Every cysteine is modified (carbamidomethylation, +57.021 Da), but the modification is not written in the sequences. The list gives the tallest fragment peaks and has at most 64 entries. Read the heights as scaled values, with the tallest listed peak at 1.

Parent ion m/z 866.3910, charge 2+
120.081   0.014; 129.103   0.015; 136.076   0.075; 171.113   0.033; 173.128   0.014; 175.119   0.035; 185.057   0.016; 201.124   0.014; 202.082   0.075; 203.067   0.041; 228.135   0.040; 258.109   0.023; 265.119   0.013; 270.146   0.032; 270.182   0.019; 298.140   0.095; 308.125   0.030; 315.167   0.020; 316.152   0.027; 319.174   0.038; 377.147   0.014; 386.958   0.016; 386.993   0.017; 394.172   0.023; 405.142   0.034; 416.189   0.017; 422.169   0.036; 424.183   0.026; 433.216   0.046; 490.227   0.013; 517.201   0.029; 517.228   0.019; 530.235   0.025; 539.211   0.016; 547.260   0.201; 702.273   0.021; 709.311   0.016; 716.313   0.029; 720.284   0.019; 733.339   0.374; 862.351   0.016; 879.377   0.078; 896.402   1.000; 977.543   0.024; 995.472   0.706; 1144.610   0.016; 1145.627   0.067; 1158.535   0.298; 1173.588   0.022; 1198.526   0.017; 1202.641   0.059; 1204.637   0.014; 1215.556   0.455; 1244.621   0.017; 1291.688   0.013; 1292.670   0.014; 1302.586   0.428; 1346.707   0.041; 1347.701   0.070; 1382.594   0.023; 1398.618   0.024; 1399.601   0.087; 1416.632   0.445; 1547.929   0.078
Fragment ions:
m/z 175.12: y1
m/z 319.17: y3
m/z 433.22: y4
m/z 547.26: y5
m/z 733.34: y6
m/z 896.40: y7
m/z 995.47: y8
m/z 1158.54: y9
m/z 1215.56: y10
m/z 1302.59: y11
m/z 1416.63: y12
m/z 203.07: b2
m/z 316.15: b3
m/z 517.23: b5
m/z 416.19: y4-17
m/z 530.24: y5-17
m/z 716.31: y6-17
m/z 879.38: y7-17
m/z 1198.53: y10-17
m/z 1398.62: y12-18
m/z 1399.60: y12-17
m/z 185.06: b2-18
m/z 298.14: b3-18
m/z 720.28: b7-17
m/z 173.13: int. SI-28
m/z 201.12: int. SI
m/z 202.08: int. NS
m/z 228.14: int. IN
m/z 308.13: int. SGY
m/z 315.17: int. SIN
m/z 422.17: int. NSGY
m/z 136.08: immonium Y
Candidate: DSINSGYVYWNNSGR, confident, 99%
PTMs: none | Molecular formula: C75H106N22O26 | Calculated monoisotopic mass: 1730.7649 Da | Precursor mass error: +1.5 ppm | Backbone bonds with an ion: 12 of 14 | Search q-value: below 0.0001 | Observed mass: 1730.767 Da | Order not shown by the fragments: D1-S2, S13-G14

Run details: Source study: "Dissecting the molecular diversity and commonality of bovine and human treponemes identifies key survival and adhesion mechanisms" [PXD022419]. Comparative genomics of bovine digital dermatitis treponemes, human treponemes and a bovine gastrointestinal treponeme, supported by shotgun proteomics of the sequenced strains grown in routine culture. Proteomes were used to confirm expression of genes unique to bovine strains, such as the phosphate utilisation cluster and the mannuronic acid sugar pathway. Conditions of this sample: organism: Treponema phagedenis; material: cell pellet. The proteins had been digested by trypsin. Mass spectrometer used: Q Exactive.